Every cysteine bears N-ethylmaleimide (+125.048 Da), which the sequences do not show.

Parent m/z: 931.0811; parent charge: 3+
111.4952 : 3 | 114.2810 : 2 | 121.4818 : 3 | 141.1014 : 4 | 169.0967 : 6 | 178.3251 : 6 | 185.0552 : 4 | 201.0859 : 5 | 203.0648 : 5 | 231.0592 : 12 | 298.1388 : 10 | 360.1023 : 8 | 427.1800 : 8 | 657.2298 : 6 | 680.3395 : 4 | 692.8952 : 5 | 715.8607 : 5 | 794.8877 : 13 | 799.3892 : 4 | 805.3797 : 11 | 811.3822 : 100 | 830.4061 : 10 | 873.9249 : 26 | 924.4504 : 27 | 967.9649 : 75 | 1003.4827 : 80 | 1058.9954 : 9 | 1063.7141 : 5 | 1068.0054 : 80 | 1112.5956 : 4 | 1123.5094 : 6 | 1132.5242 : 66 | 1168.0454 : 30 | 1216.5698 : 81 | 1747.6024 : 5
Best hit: DDEPAEEASTSASAASSSQAGGSGAAPARR
Reliability: 90%
Mods: none | Error: -2.6 ppm | Cleavages seen: 13 of 29 | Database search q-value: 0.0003 | Protein match: Proteophosphoglycan ppg4 (FGENESH: predicted gene_1.304, A0A0K3C6G3) | Order not shown by the fragments: S13-A14, S16-R30
Fragment assignments: y27+++ = 811.3822 | y27++ = 1216.5698 | y24++ = 1068.0054 | y23++ = 1003.4827 | y22++ = 967.9649 | y25++ = 1132.5242 | y26++ = 1168.0454 | y21++ = 924.4504 | y20++ = 873.9249 | y18++ = 794.8877 | b2 = 231.0592 | y19++ = 830.4061 | int EPA = 298.1388 | y24-H2O++ = 1058.9954 | int EPAE = 427.1800 | b3 = 360.1023 | b6 = 657.2298 | y25-H2O++ = 1123.5094 | int PA = 169.0967 | y16++ = 715.8607 | int AE = 201.0859 | a2 = 203.0648 | y15++ = 680.3395 | int PA-CO = 141.1014

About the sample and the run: Species in the dataset: Yarrowia lipolytica and Rhodotorula toruloides. Sample conditions: strain: IFO0880; material: cells; method: label-free data-dependent acquisition, Orbitrap Fusion Lumos. Proteins were subjected to digestion with trypsin. The experiment used HCD for fragmentation.